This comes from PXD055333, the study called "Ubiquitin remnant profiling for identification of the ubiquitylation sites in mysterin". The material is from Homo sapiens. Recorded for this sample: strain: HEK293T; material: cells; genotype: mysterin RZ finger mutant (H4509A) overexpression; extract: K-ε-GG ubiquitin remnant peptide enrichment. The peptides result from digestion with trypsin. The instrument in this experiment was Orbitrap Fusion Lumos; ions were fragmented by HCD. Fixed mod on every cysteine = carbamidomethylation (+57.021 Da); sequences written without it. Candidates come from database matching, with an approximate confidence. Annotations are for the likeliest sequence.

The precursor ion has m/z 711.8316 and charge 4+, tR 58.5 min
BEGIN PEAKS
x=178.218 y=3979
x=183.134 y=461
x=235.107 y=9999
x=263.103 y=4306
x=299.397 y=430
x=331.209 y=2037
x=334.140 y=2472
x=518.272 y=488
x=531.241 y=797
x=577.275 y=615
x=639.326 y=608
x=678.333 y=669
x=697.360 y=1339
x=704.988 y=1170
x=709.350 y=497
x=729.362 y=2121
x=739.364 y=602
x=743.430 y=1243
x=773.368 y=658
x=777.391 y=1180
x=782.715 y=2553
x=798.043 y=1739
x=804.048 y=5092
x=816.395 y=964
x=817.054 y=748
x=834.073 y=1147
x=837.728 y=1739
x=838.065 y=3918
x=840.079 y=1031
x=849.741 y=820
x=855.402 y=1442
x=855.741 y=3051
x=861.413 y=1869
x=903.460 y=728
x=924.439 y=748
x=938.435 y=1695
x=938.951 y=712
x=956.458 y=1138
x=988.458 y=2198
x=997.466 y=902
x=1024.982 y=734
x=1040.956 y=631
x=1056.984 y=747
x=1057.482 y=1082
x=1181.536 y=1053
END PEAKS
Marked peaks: 331.209 = y3, 577.275 = y5, 678.333 = y6, 777.391 = y7, 924.439 = y8, 531.241 = y9^2+, 729.362 = y12^2+, 988.458 = y17^2+, 1056.984 = y18^2+, 704.988 = y18^3+, 804.048 = y21^3+, 837.728 = y22^3+, 861.413 = y23^3+, 263.103 = b2, 334.140 = b3, 1057.482 = b10, 956.458 = y17-CH4SO^2+, 1024.982 = y18-CH4SO^2+, 235.107 = a2, 838.065 = y22^3+ isotope
Best match: DFATPSLHTSDQSPGK[GG]HM[Oxidation]VTMDGVR [very high, 99%]
Modifications: a diglycine remnant of ubiquitin on K16 and oxidation on M18
Formula: C118H186N36O42S2
Mass error: +0.2 ppm
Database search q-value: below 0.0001
Precursor neutral mass: 2843.297 Da